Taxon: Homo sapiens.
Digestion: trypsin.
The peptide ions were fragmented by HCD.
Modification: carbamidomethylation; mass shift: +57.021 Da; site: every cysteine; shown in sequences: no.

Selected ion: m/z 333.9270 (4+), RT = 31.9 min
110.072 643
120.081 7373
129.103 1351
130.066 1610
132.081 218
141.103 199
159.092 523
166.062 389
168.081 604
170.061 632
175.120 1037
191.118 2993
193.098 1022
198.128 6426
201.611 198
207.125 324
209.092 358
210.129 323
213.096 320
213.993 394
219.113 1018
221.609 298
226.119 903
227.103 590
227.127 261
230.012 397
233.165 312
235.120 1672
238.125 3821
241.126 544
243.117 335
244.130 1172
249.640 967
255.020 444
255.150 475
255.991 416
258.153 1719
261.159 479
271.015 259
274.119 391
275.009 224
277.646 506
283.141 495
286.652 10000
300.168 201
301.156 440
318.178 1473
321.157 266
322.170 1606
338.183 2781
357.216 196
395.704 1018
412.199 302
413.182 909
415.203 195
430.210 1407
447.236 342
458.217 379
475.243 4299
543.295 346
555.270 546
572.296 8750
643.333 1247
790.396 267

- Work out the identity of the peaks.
  y1 at 175.120, y2 at 338.183, y3 at 475.243, y3(2+) at 238.125, y4 at 572.296, y4(2+) at 286.652, y5 at 643.333, y5(2+) at 322.170, y6 at 790.396, y6(2+) at 395.704, b2 at 244.130, b3 at 430.210, b4 at 543.295, y2-NH3 at 321.157, y3-NH3 at 458.217, y4-NH3 at 555.270, b2-H2O at 226.119, b2-NH3 at 227.103, b3-H2O at 412.199, b3-NH3 at 413.182, internal-FA-CO at 191.118, internal-PH-CO at 207.125, internal-FA at 219.113, internal-LF-CO at 233.165, internal-PH at 235.120, internal-LF at 261.159, H immonium at 110.072, F immonium at 120.081, W immonium at 159.092

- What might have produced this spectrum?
  KDWLFAPHYR - 99%

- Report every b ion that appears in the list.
  b2, b3 and b4.

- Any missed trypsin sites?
  Yes, 1; the enzyme did not cut after K1.

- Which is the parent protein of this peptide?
  26S proteasome non-ATPase regulatory subunit 6 (PSMD6, Q15008), residues 284 to 293.